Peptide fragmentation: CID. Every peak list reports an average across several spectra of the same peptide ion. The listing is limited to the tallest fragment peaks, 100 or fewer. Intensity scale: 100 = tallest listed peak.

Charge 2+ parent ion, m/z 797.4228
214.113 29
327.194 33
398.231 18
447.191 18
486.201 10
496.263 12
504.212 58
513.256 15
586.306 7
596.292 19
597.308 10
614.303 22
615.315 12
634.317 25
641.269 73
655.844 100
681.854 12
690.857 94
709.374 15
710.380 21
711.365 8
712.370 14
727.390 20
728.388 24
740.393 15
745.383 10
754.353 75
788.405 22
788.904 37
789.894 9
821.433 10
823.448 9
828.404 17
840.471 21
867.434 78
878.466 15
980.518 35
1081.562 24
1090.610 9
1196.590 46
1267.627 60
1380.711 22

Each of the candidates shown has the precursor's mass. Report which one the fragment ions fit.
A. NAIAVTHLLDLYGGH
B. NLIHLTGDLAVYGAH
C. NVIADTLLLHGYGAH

C

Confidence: very high
Marked peaks: [(447.191, "y4+"), (504.212, "y5+"), (641.269, "y6+"), (754.353, "y7+"), (867.434, "y8+"), (980.518, "y9+"), (1081.562, "y10+"), (1196.590, "y11+"), (1267.627, "y12+"), (634.317, "y12++"), (1380.711, "y13+"), (690.857, "y13++"), (740.393, "y14++"), (214.113, "b2+"), (327.194, "b3+"), (398.231, "b4+"), (513.256, "b5+"), (614.303, "b6+"), (727.390, "b7+"), (840.471, "b8+"), (1090.610, "b10+"), (655.844, "b12++"), (681.854, "y13-H2O++"), (596.292, "b6-H2O+"), (709.374, "b7-H2O+"), (823.448, "b8-NH3+"), (711.365, "b14-NH3++"), (586.306, "a6+"), (788.405, "p-H2O++"), (788.904, "p-NH3++"), (615.315, "b6+ iso1")]